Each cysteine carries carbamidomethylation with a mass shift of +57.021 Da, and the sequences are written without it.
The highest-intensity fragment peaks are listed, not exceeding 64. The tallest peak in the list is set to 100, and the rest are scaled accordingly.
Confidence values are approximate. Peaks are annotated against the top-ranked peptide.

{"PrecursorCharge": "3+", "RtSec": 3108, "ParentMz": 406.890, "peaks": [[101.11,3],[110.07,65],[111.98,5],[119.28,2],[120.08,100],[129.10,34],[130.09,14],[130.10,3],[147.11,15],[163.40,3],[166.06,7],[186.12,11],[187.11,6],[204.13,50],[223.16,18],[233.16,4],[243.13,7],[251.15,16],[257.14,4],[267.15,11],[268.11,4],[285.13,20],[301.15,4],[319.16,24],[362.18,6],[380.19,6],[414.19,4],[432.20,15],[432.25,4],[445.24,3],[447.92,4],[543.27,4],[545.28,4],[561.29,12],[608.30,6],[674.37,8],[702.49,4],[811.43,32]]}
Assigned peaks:
y1: 147.11
y2: 204.13
y3: 319.16
y4: 432.25
y5: 561.29
y6: 674.37
y7: 811.43
b4: 545.28
y1-H2O: 129.10
y1-NH3: 130.09
y2-H2O: 186.12
y2-NH3: 187.11
y3-H2O: 301.15
y5-H2O: 543.27
a2: 233.16
internal-HI-CO: 223.16
internal-IE: 243.13
internal-HI: 251.15
internal-FH-CO: 257.14
internal-FH: 285.13
internal-HIE-H2O: 362.18
internal-HIE: 380.19
internal-FFH: 432.20
immonium K: 101.11
immonium H: 110.07
immonium F: 120.08
Top candidate: IFFHIELN[Deamidated]GK
Probability: 0.99
Calculated monoisotopic mass: 1217.6445 Da
Explained intensity: 90%
Order not fixed by the main ion series: I1-F3

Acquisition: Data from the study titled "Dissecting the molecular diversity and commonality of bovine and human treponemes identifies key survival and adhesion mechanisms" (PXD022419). Recorded for this sample: organism: Treponema pedis; material: cell pellet. The protease here was trypsin. Instrument used: Q Exactive.